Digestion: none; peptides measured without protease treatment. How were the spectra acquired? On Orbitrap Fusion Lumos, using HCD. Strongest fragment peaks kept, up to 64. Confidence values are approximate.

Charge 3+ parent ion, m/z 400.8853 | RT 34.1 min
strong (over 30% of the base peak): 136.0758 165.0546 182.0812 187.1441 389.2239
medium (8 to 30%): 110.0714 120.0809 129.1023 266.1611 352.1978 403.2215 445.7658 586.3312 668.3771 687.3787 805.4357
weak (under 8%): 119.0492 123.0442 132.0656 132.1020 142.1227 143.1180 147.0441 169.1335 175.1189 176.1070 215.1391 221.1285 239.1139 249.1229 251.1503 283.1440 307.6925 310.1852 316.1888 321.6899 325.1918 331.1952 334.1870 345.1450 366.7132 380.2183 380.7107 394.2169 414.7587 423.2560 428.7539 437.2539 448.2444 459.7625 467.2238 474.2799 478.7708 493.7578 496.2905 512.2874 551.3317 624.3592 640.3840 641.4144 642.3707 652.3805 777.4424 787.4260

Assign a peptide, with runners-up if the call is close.
  TLHKKTFYY, probability 95%

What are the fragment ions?
m/z 182.08: y1
m/z 345.15: y2
m/z 493.76: y7++
m/z 215.14: b2
m/z 352.20: b3
m/z 428.75: b7++
m/z 334.19: b3-H2O
m/z 187.14: a2
m/z 221.13: int. TF-CO
m/z 249.12: int. TF
m/z 251.15: int. LH
m/z 266.16: int. HK
m/z 110.07: imm(H)
m/z 120.08: imm(F)
m/z 136.08: imm(Y)